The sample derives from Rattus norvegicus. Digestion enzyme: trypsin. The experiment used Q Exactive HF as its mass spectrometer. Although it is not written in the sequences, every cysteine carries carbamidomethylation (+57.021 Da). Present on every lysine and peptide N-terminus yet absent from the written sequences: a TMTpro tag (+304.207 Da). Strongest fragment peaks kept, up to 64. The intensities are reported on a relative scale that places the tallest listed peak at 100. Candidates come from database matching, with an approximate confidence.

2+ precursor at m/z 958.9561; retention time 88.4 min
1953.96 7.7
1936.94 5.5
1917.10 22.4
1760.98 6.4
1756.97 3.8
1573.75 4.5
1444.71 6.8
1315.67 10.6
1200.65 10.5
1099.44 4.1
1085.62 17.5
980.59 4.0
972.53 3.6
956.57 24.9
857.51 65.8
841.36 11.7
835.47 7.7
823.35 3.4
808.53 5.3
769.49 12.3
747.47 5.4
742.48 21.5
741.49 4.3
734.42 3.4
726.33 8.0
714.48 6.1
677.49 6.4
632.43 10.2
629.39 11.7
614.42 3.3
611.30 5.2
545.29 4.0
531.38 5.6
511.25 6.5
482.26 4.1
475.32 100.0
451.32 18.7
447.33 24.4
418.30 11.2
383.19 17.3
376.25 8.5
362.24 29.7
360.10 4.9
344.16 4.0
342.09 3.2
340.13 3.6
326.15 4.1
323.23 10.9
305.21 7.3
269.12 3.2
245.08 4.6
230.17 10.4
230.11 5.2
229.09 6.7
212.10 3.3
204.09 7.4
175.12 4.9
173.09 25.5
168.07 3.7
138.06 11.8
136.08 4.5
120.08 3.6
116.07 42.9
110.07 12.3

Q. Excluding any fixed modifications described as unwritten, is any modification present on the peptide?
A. None.

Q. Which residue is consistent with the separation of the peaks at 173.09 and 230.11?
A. Here the gap is 57.02, a match for glycine (G) with its residue mass of 57.02.

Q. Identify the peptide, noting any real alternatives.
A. GIPGLDVEDDEEGGGGP
ID confidence: confident, 99%
Alternatives: none

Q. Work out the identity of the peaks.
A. 116.07 = y1, 173.09 = y2, 230.11 = y3, 344.16 = y5, 362.24 = b1, 475.32 = b2, 629.39 = b4, 742.48 = b5, 857.51 = b6, 956.57 = b7, 1085.62 = b8, 1200.65 = b9, 1315.67 = b10, 1444.71 = b11, 1573.75 = b12, 212.10 = y3-H2O, 269.12 = y4-H2O, 447.33 = a2, 714.48 = a5, 229.09 = GGGG internal, 245.08 = ED internal, 342.09 = EDD-H2O internal, 360.10 = EDD internal, 383.19 = PGLD internal, 482.26 = PGLDV internal, 611.30 = PGLDVE internal, 305.21 = tag ion